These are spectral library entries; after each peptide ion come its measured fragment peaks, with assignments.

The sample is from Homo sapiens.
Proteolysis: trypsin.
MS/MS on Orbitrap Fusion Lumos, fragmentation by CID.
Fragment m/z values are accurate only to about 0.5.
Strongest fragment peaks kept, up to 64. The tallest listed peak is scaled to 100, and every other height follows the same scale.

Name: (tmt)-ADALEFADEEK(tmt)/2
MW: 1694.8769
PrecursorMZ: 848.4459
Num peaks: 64
301.21 8 b1
376.29 24 y1
416.23 63 b2
459.26 4 a3
487.33 30 b3
505.32 23 y2
531.66 7
532.39 16
572.38 7 a4
600.37 33 b4
616.34 9 y3-H2O
634.40 88 y3
657.94 13
701.40 9 a5
715.46 7
729.43 59 b5
749.38 24 y4
750.39 9 y4 13C
766.16 7
769.59 8
770.65 6
771.44 4
796.64 6
815.42 9
816.50 13
817.95 4
820.46 33 y5
824.47 17
825.46 6
828.31 4
830.46 12
831.67 4
839.49 21 p-H2O++
876.49 25 b6
884.75 5
934.42 4
947.52 22 b7
967.51 53 y6
969.88 4
1006.45 18
1062.53 100 b8
1063.60 5 b8 13C
1078.48 9 y7-H2O
1096.55 36 y7
1097.49 4 y7 13C
1114.57 6
1148.67 6
1191.55 24 b9
1193.72 4
1194.78 4
1209.59 23 y8
1229.57 10
1280.65 75 y9
1281.63 5 y9 13C
1320.56 27 b10
1338.59 9
1395.63 19 y10
1466.69 15
1520.61 5
1537.68 31
1538.66 35
1539.65 13
1540.72 27
1541.67 23
Estimated confidence: 99%